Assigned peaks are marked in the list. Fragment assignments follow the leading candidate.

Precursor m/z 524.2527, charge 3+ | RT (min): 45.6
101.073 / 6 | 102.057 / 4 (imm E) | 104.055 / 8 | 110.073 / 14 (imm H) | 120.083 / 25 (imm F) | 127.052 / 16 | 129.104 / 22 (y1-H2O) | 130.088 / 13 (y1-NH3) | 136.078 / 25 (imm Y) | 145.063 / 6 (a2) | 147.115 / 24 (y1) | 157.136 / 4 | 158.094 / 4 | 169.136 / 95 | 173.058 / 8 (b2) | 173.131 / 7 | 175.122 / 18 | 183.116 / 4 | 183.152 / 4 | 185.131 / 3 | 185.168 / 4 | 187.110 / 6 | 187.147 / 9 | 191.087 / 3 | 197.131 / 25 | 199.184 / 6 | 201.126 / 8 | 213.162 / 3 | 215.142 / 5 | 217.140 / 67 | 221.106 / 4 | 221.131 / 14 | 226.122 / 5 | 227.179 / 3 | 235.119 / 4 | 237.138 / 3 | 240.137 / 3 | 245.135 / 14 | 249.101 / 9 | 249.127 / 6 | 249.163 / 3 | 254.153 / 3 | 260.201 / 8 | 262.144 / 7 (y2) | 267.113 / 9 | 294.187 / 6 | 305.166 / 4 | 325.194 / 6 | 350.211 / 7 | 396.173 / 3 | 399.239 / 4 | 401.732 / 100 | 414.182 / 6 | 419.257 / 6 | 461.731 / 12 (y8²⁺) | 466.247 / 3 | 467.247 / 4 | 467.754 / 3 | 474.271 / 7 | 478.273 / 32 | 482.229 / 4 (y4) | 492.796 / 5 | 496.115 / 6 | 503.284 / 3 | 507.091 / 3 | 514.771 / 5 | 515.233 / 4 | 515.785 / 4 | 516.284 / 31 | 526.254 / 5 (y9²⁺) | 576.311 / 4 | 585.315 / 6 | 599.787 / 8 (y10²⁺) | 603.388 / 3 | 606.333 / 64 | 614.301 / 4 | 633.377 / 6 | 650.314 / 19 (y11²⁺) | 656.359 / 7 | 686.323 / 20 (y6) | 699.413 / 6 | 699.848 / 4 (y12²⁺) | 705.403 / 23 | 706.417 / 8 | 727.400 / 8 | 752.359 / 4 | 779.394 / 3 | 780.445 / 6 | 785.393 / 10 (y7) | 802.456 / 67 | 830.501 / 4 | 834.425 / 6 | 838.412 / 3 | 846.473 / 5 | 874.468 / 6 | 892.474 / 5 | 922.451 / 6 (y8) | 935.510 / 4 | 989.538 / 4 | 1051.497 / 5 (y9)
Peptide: GDVTFEHVGFGYDK [firm, 99%]
Modified residues: none
Chemical formula: C72H99N17O23
Calculated mass: 1569.7100 Da
Error: +16.7 ppm
Explained intensity: 21%
Stretches of unproven order: G1-D2, G9-F10, G11-Y12
Likely co-fragmented peptide: RLEWAAFR, 2+, precursor 524.80. Ions: y1 175.122, b3 399.239, b5 656.359, b6 727.400, y6 779.394, b7 874.468, y7 892.474

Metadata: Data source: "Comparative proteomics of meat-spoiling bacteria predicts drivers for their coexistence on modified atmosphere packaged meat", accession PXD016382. Experimental condition: material: bacterial cells; medium: meat simulation medium; time: exponential growth phase. The protease here was trypsin. Fragmentation: HCD; instrument: Q Exactive HF-X.